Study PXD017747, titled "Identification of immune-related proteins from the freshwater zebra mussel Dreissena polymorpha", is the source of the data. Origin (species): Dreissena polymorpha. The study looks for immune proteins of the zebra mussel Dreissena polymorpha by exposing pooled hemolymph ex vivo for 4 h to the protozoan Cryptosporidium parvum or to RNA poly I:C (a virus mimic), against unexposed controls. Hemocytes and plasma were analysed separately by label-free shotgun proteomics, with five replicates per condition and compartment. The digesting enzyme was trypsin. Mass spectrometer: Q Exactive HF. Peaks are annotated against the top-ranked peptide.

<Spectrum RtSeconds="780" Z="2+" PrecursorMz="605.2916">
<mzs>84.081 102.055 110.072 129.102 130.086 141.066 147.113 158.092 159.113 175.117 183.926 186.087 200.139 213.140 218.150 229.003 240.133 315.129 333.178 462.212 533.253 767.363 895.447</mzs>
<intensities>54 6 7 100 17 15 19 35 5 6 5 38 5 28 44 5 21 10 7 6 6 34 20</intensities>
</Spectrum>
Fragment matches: y1 +K 147.113; y2 +A 218.150; y3 +D 333.178; y4 +E 462.212; y5 +A 533.253; y7 +YA 767.363; y8 +K 895.447; b2 +NA 186.087; b3 +E 315.129; y1-H2O 129.102; y1-NH3 130.086; y2-H2O 200.139; a2 158.092; K-NH3 immonium 84.081; E immonium 102.055
Assignment: NAEKYAAEDAK (99%)
Modified residues: none | Chemical formula: C51H80N14O20 | Precursor mass error: +1.1 ppm | Share of listed intensity explained: 81% | Backbone bonds with an ion: 8 of 10 | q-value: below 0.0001 | Residues the ladder does not order: N1-A2, Y5-A6